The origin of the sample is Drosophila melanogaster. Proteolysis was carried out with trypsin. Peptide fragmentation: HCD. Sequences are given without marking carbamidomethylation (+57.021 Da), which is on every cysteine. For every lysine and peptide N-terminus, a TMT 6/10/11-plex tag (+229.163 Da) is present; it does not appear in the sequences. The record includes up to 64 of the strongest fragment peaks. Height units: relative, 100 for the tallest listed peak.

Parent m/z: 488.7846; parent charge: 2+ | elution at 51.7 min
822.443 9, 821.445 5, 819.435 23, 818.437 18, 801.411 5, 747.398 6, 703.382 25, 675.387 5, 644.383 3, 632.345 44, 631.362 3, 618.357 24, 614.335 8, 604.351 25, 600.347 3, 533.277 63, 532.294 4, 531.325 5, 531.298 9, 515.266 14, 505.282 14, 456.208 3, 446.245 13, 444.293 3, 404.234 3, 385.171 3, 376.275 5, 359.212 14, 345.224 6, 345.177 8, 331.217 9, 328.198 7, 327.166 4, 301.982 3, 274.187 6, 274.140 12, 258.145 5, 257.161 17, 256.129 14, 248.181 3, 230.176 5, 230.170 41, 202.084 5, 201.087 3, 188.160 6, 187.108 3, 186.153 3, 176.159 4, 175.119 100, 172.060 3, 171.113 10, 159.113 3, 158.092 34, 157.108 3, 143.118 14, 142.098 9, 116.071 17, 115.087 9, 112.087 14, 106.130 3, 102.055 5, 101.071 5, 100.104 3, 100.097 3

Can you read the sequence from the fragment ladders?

For precursor m/z 488.7846 and charge 2+: neutral mass 975.555 Da.

In the y series, reading runs from the C-terminus and begins at water plus a proton (19.018):
y1 175.119: +156.101 = R
y2 274.187: +99.068 = V
y3 345.224: +71.037 = A
y4 444.293: +99.069 = V
y5 531.325: +87.032 = S
y6 618.357: +87.032 = S
Last y -> MH+ (whole peptide): 358.20 = E with the terminal +229.16

In the b series, reading runs from the N-terminus and begins at a proton (1.007):
b1 359.212: +358.205 = E with the terminal +229.16
b2 446.245: +87.033 = S
b3 533.277: +87.032 = S
b4 632.345: +99.068 = V
b5 703.382: +71.037 = A
Spacing between the final b ion and MH+ minus water: 255.17 = possibly R + V (order not shown)

The matched peptide reads ESSVAVR and has a calculated mass of 975.555 Da.

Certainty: 99%
Fragment ions: 175.119 [y1] | 274.187 [y2] | 345.224 [y3] | 444.293 [y4] | 531.325 [y5] | 618.357 [y6] | 359.212 [b1] | 446.245 [b2] | 533.277 [b3] | 632.345 [b4] | 703.382 [b5] | 157.108 [y1-H2O] | 158.092 [y1-NH3] | 257.161 [y2-NH3] | 328.198 [y3-NH3] | 600.347 [y6-H2O] | 515.266 [b3-H2O] | 614.335 [b4-H2O] | 331.217 [a1] | 505.282 [a3] | 604.351 [a4] | 675.387 [a5] | 143.118 [internal VA-CO] | 159.113 [internal SV-CO] | 171.113 [internal VA] | 187.108 [internal SV] | 256.129 [internal SSV-H2O] | 258.145 [internal SVA] | 274.140 [internal SSV] | 345.177 [internal SSVA] | 102.055 [E immonium] | 112.087 [R-NH3 immonium] | 230.170 [whole tag]